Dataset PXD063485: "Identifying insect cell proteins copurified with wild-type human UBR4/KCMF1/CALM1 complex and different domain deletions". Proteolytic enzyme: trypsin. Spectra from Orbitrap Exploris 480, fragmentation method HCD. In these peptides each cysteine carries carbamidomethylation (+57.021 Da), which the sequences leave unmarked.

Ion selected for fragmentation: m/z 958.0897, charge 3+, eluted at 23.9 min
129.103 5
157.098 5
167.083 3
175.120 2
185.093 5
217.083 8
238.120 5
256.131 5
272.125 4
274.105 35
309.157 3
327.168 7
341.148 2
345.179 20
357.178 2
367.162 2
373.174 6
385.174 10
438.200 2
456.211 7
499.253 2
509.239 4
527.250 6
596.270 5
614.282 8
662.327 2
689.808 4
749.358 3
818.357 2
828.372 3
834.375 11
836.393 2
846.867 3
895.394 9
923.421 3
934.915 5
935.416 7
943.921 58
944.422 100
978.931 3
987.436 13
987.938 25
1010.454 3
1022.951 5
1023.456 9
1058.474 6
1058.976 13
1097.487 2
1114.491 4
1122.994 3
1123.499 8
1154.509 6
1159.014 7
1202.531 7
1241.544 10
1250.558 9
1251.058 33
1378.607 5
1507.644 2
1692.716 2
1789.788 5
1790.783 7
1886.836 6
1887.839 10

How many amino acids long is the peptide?
The peptide has 33 residues.

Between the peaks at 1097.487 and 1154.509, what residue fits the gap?
The gap amounts to 57.022; the matching residue is glycine (G) at residue mass 57.021.

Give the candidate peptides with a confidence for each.
TN[Deamidated]GVPSAEAASPPGGAEHSGSSSSSGGSASGAR (high, 95%)

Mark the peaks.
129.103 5 int. GV-28
157.098 5 int. GV
167.083 3 int. PS-18
175.120 2 y1
185.093 5 int. PS
217.083 8 b2
238.120 5 int. PSA-18
256.131 5 int. PSA
272.125 4 int. N[Deamidated]GV
274.105 35 b3
309.157 3 int. PPGG
327.168 7 int. AASP
341.148 2 n/a
345.179 20 a4
357.178 2 n/a
367.162 2 n/a
373.174 6 b4
385.174 10 int. PSAE
438.200 2 n/a
456.211 7 int. PSAEA
499.253 2 n/a
509.239 4 int. PPGGAE
527.250 6 int. PSAEAA
596.270 5 n/a
614.282 8 n/a
662.327 2 y8
689.808 4 y16(2+)
749.358 3 y9
818.357 2 y19(2+)
828.372 3 b9
834.375 11 n/a
836.393 2 y10
846.867 3 y20(2+)
895.394 9 y21(2+)
923.421 3 y11
934.915 5 y22-18(2+)
935.416 7 y22-17(2+)
943.921 58 y22(2+)
944.422 100 y22(2+) isotope
978.931 3 y23-17(2+)
987.436 13 y23(2+)
987.938 25 y23(2+) isotope
1010.454 3 y12
1022.951 5 y24(2+)
1023.456 9 y24(2+) isotope
1058.474 6 y25(2+)
1058.976 13 y25(2+) isotope
1097.487 2 y13
1114.491 4 y26-17(2+)
1122.994 3 y26(2+)
1123.499 8 y26(2+) isotope
1154.509 6 y14
1159.014 7 n/a
1202.531 7 n/a
1241.544 10 y15
1250.558 9 y29(2+)
1251.058 33 n/a
1378.607 5 y16
1507.644 2 y17
1692.716 2 y20
1789.788 5 y21
1790.783 7 y21 isotope
1886.836 6 y22
1887.839 10 y22 isotope

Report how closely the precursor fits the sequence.
m/z calculated: 958.0907. Resulting error: -1.1 ppm.

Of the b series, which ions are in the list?
b2, b3, b4 and b9.